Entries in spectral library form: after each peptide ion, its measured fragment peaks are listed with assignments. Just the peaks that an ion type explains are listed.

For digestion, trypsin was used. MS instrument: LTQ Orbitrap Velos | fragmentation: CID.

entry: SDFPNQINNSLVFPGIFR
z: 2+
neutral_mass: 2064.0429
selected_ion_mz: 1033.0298
    m/z=589.344, height=81, assignment=y5
    m/z=689.290, height=3, assignment=b6
    m/z=736.412, height=100, assignment=y6
    m/z=785.345, height=3, assignment=b7-NH3
    m/z=802.369, height=9, assignment=b7
    m/z=835.481, height=16, assignment=y7
    m/z=849.955, height=2, assignment=y15-NH3^2
    m/z=858.463, height=31, assignment=y15^2
    m/z=916.413, height=2, assignment=b8
    m/z=932.000, height=15, assignment=y16^2
    m/z=1117.500, height=2, assignment=b10
    m/z=1149.644, height=5, assignment=y10
    m/z=1212.571, height=2, assignment=b11-H2O
    m/z=1213.547, height=4, assignment=b11-NH3
    m/z=1230.579, height=7, assignment=b11
    m/z=1263.684, height=16, assignment=y11
    m/z=1311.628, height=8, assignment=b12-H2O
    m/z=1312.620, height=17, assignment=b12-NH3
    m/z=1329.640, height=39, assignment=b12
    m/z=1376.767, height=5, assignment=y12
    m/z=1458.699, height=7, assignment=b13-H2O
    m/z=1459.690, height=17, assignment=b13-NH3
    m/z=1476.710, height=30, assignment=b13
    m/z=1743.872, height=3, assignment=b16
//
Confidence: 99%

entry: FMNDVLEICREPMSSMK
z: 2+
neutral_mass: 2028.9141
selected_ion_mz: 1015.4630
    m/z=365.185, height=8, assignment=y3
    m/z=452.217, height=20, assignment=y4
    m/z=508.186, height=19, assignment=b4
    m/z=680.309, height=91, assignment=y6
    m/z=761.874, height=77, assignment=y13^2
    m/z=791.336, height=10, assignment=y7-H2O
    m/z=809.352, height=14, assignment=y7
    m/z=819.387, height=10, assignment=y14^2
    m/z=832.349, height=8, assignment=b7-NH3
    m/z=867.891, height=14, assignment=b15-H2O^2
    m/z=876.406, height=27, assignment=y15^2
    m/z=941.931, height=7, assignment=y16^2
    m/z=942.417, height=10, assignment=b16^2
    m/z=965.447, height=20, assignment=y8
    m/z=1068.459, height=49, assignment=y9
    m/z=1181.545, height=51, assignment=y10
    m/z=1221.571, height=24, assignment=b10
    m/z=1292.581, height=7, assignment=y11-H2O
    m/z=1293.551, height=10, assignment=y11-NH3
    m/z=1310.583, height=43, assignment=y11
    m/z=1322.619, height=7, assignment=a11
    m/z=1350.615, height=100, assignment=b11
    m/z=1423.669, height=45, assignment=y12
    m/z=1522.750, height=15, assignment=y13
    m/z=1578.704, height=25, assignment=b13
    m/z=1665.732, height=11, assignment=b14
    m/z=1752.770, height=12, assignment=b15
    m/z=1883.819, height=11, assignment=b16
//
Confidence: 99%

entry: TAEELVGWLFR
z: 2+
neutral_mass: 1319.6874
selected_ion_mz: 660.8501
    m/z=302.134, height=3, assignment=b3
    m/z=305.158, height=1, assignment=y2-NH3
    m/z=322.187, height=47, assignment=y2
    m/z=372.173, height=2, assignment=int(EEL)
    m/z=431.177, height=6, assignment=b4
    m/z=435.271, height=43, assignment=y3
    m/z=516.264, height=3, assignment=a5
    m/z=526.249, height=9, assignment=b5-H2O
    m/z=544.261, height=25, assignment=b5
    m/z=574.807, height=14, assignment=y9^2
    m/z=615.332, height=4, assignment=a6
    m/z=621.350, height=34, assignment=y4
    m/z=625.318, height=14, assignment=b6-H2O
    m/z=643.328, height=65, assignment=b6
    m/z=678.371, height=100, assignment=y5
    m/z=682.337, height=7, assignment=b7-H2O
    m/z=700.349, height=21, assignment=b7
    m/z=777.439, height=35, assignment=y6
    m/z=858.437, height=2, assignment=a8
    m/z=868.420, height=5, assignment=b8-H2O
    m/z=886.428, height=23, assignment=b8
    m/z=890.524, height=11, assignment=y7
    m/z=981.504, height=5, assignment=b9-H2O
    m/z=999.512, height=35, assignment=b9
    m/z=1019.569, height=7, assignment=y8
    m/z=1146.583, height=10, assignment=b10
    m/z=1148.604, height=6, assignment=y9
//
Confidence: 99%

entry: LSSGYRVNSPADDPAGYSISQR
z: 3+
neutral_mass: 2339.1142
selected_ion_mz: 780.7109
    m/z=390.209, height=35, assignment=y3
    m/z=399.150, height=12, assignment=int(PADD)
    m/z=489.753, height=100, assignment=y9^2
    m/z=503.292, height=22, assignment=y4
    m/z=547.265, height=15, assignment=y10^2
    m/z=566.792, height=7, assignment=b11^2
    m/z=590.325, height=79, assignment=y5
    m/z=615.301, height=5, assignment=b12-H2O^2
    m/z=624.303, height=24, assignment=b12^2
    m/z=672.811, height=17, assignment=b13-H2O^2
    m/z=681.816, height=96, assignment=b13^2
    m/z=688.825, height=49, assignment=y13^2
    m/z=714.005, height=9, assignment=y20^3
    m/z=721.335, height=4, assignment=b14-H2O^2
    m/z=721.838, height=4, assignment=b14-H2O^2 M+1
    m/z=730.343, height=14, assignment=b14^2
    m/z=732.341, height=18, assignment=y14^2
    m/z=753.388, height=43, assignment=y6
    m/z=756.857, height=18, assignment=b15-H2O^2
    m/z=757.353, height=22, assignment=b15-NH3^2
    m/z=763.408, height=6, assignment=b7
    m/z=765.862, height=42, assignment=b15^2
    m/z=794.371, height=10, assignment=b16^2
    m/z=810.409, height=77, assignment=y7
    m/z=866.898, height=14, assignment=b17-H2O^2
    m/z=867.396, height=17, assignment=b17-NH3^2
    m/z=875.902, height=40, assignment=b17^2
    m/z=877.451, height=14, assignment=b8
    m/z=881.447, height=25, assignment=y8
    m/z=910.414, height=8, assignment=b18-H2O^2
    m/z=910.912, height=10, assignment=b18-NH3^2
    m/z=919.418, height=11, assignment=b18^2
    m/z=964.484, height=28, assignment=b9
    m/z=966.954, height=14, assignment=b19-H2O^2
    m/z=967.460, height=18, assignment=b19-H2O^2 M+1
    m/z=975.961, height=12, assignment=b19^2
    m/z=976.464, height=16, assignment=b19^2 M+1
    m/z=978.499, height=83, assignment=y9
    m/z=1019.482, height=6, assignment=b20^2
    m/z=1026.985, height=5, assignment=y19^2
    m/z=1070.505, height=24, assignment=y20^2
    m/z=1075.506, height=4, assignment=y10-H2O
    m/z=1083.503, height=4, assignment=b21^2
    m/z=1084.003, height=6, assignment=b21^2 M+1
    m/z=1093.528, height=21, assignment=y10
    m/z=1114.024, height=5, assignment=y21^2
    m/z=1132.564, height=5, assignment=b11
    m/z=1208.555, height=7, assignment=y11
    m/z=1247.592, height=6, assignment=b12
    m/z=1344.604, height=4, assignment=b13-H2O
    m/z=1362.623, height=36, assignment=b13
//
Confidence: 99%

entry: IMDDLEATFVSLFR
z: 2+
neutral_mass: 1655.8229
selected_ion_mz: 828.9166
    m/z=322.186, height=13, assignment=y2
    m/z=362.102, height=3, assignment=int(MDD)
    m/z=435.270, height=25, assignment=y3
    m/z=475.184, height=11, assignment=b4
    m/z=522.302, height=100, assignment=y4
    m/z=560.276, height=6, assignment=a5
    m/z=588.269, height=18, assignment=b5
    m/z=621.371, height=46, assignment=y5
    m/z=697.844, height=4, assignment=y12-H2O^2
    m/z=699.300, height=6, assignment=b6-H2O
    m/z=717.309, height=32, assignment=b6
    m/z=768.438, height=55, assignment=y6
    m/z=772.375, height=3, assignment=y13^2
    m/z=788.348, height=26, assignment=b7
    m/z=869.486, height=54, assignment=y7
    m/z=871.387, height=17, assignment=b8-H2O
    m/z=889.395, height=18, assignment=b8
    m/z=922.515, height=6, assignment=y8-H2O
    m/z=940.522, height=60, assignment=y8
    m/z=1018.452, height=8, assignment=b9-H2O
    m/z=1036.464, height=16, assignment=b9
    m/z=1051.552, height=10, assignment=y9-H2O
    m/z=1069.566, height=50, assignment=y9
    m/z=1117.522, height=16, assignment=b10-H2O
    m/z=1135.533, height=39, assignment=b10
    m/z=1182.651, height=8, assignment=y10
    m/z=1204.549, height=8, assignment=b11-H2O
    m/z=1222.560, height=8, assignment=b11
    m/z=1317.631, height=8, assignment=b12-H2O
    m/z=1335.646, height=5, assignment=b12
    m/z=1412.701, height=18, assignment=y12
//
Confidence: 99%